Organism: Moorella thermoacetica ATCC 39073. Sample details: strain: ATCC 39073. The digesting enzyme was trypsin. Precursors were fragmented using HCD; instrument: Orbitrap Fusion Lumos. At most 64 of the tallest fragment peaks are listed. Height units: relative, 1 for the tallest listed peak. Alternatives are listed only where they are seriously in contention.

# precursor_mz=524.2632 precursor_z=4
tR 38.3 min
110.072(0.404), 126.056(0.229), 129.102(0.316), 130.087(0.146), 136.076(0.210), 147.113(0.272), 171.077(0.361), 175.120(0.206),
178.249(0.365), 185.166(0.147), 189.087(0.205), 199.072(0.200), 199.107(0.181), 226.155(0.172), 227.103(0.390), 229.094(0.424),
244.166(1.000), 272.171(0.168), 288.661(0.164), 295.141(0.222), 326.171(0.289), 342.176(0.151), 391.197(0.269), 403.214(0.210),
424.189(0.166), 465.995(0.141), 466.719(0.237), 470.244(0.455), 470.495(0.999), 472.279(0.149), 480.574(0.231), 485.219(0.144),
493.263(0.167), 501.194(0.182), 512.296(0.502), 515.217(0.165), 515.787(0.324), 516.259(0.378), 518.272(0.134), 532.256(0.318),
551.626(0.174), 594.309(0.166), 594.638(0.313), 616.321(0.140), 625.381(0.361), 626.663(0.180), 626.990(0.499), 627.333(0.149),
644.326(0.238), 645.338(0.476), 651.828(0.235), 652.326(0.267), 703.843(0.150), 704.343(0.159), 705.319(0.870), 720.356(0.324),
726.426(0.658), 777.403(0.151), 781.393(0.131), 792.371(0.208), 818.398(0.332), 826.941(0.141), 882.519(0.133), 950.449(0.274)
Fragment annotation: {"y1 +K": 147.113, "y2 +P": 244.166, "y4 +VE": 472.279, "y6 +GD": 644.326, "y7 +H": 781.393, "y7++": 391.197, "y12++": 651.828, "y13++ +H": 720.356, "y13+++": 480.574, "y14+++ +I": 518.272, "y16+++ +EV": 594.309, "y17+++ +P": 626.663, "y17++++": 470.244, "y1-H2O": 129.102, "y1-NH3": 130.087, "y2-H2O": 226.155, "b2-H2O": 199.072, "a2": 189.087, "int. PEV": 326.171, "imm. H": 110.072, "y17++++ M+1": 470.495, "y16+++ M+1": 594.638, "y12++ M+1": 652.326}
Top hit: ESPEVIHAIEAHHGDVEPK (confidence 99%)
Modified residues: none; Calculated mass: 2093.0178 Da; Intensity explained: 39%; Cleavages seen: 10 of 18; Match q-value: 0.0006; Precursor neutral mass: 2093.024 Da
Further peaks fit a co-eluting peptide: VGTM[+15.9949]IEMPR, 2+, precursor 525.26. Ions: y1 175.120, y2 272.171, y3 403.214, y4 532.256, y5 645.338, y8 950.449